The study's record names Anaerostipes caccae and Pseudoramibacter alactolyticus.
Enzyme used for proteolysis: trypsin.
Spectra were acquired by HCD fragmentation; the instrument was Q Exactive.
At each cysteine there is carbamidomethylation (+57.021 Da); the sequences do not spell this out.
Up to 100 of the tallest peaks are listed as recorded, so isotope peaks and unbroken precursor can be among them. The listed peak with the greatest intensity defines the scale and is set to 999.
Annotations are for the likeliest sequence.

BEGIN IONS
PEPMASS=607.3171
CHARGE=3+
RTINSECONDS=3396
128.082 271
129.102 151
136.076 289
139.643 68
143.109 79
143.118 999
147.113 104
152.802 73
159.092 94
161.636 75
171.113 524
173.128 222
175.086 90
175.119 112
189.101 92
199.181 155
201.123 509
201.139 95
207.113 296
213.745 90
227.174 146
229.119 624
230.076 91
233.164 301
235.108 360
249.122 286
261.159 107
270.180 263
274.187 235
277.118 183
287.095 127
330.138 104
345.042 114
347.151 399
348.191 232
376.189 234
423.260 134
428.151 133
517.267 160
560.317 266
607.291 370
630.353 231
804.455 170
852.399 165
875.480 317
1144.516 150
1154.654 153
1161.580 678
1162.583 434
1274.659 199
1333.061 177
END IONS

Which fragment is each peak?
y1-H2O = 129.102; Y immonium = 136.076; a2 = 143.118; y1 = 147.113; b2 = 171.113; b3 = 270.180; int VEF = 376.189; y3 = 423.260; y4 = 560.317; y6 = 804.455; y7 = 875.480; y10 = 1161.580; y10 13C = 1162.583; y11 = 1274.659

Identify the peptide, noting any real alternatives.
- GIVEFLGNDAMLHLYK	99%

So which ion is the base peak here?
The peak at m/z 143.118 is assigned to a2, which represents the first 2 residues (GI), charge 1+, minus CO.

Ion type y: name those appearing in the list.
y1, y3, y4, y6, y7, y10 and y11.

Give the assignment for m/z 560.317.
The signal at m/z 560.317 is annotated y4: the last 4 residues (HLYK), charge 1+.

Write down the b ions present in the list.
b2 and b3.